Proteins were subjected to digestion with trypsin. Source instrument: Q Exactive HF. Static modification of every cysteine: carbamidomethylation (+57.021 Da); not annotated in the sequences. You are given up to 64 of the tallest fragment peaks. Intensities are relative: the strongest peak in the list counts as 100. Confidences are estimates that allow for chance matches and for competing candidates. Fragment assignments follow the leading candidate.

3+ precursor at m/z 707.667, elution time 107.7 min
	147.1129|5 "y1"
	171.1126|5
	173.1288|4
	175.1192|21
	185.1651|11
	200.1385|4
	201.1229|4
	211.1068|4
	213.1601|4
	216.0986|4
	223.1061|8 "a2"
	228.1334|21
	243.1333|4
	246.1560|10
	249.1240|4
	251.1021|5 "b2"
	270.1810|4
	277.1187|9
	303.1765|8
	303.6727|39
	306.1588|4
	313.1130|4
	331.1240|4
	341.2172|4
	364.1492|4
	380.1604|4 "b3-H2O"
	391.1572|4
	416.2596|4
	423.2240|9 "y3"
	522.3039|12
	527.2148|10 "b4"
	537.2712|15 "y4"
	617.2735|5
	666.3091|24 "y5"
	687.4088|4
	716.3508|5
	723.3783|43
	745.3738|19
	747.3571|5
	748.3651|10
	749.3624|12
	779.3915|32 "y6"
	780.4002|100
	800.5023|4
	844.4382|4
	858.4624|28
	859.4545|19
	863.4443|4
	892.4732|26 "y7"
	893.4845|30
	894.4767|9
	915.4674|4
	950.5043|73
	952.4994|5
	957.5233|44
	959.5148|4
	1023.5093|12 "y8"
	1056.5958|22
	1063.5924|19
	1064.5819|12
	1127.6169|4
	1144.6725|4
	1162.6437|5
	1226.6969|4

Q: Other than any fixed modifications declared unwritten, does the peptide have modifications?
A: No, nothing to report.

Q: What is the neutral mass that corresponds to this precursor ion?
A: Applying (m/z − 1.00728) × 3 yields 2119.979 Da.

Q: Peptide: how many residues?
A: The peptide has 17 residues.

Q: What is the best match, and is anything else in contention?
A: YSFEISNQEMLLENFEK, 0.99
Another precursor seems to contribute: IKSDSDVLVVIGIGGSYLGAR/3 at m/z 707.06, with y1 175.1192, y2 246.1560, y3 303.1765, y4 416.2596, y7 723.3783, b7 745.3738, y8 780.4002, b8 858.4624, y9 893.4845, y10 950.5043, b9 957.5233, b10 1056.5958, y11 1063.5924, b12 1226.6969